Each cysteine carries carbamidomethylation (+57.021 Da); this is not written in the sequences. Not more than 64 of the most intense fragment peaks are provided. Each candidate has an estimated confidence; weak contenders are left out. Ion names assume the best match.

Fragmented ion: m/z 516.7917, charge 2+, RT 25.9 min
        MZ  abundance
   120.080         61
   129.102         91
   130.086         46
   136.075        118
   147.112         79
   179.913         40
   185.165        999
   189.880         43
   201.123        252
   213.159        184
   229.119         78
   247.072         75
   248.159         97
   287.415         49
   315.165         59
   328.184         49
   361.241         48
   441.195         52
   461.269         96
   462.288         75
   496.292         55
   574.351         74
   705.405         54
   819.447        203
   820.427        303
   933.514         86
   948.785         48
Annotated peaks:
147.112	y1 +K
461.269	y4 +SNL
574.351	y5 +I
705.405	y6 +M
820.427	y7 +D
933.514	y8 +I
213.159	b2 +VI
328.184	b3 +D
129.102	y1-H2O
130.086	y1-NH3
185.165	a2
201.123	internal IS
229.119	internal ID
247.072	internal DM
315.165	internal ISN
Peptide: VIDMISNLK [99%]
PTMs: none | Formula: C45H81N11O14S | Calculated monoisotopic mass: 1031.5685 Da | Mass error: +0.3 ppm | Explained intensity: 74% | Source protein: Histidine kinase/HSP90-like ATPase domain-containing protein (H312_01324, A0A059F2Q7) | Residues: 390-398 | Residues whose order the peaks leave open: S6-L8

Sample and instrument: Sample from Anncaliia algerae. Recorded for this sample: material: purified polar tubes from germinated spores; extract: sequential extract: 2.5% SDS, then 2.5% SDS with 100 mM DTT. The digest was prepared with trypsin. The fragmentation method was HCD, and the measurements were made on Q Exactive HF.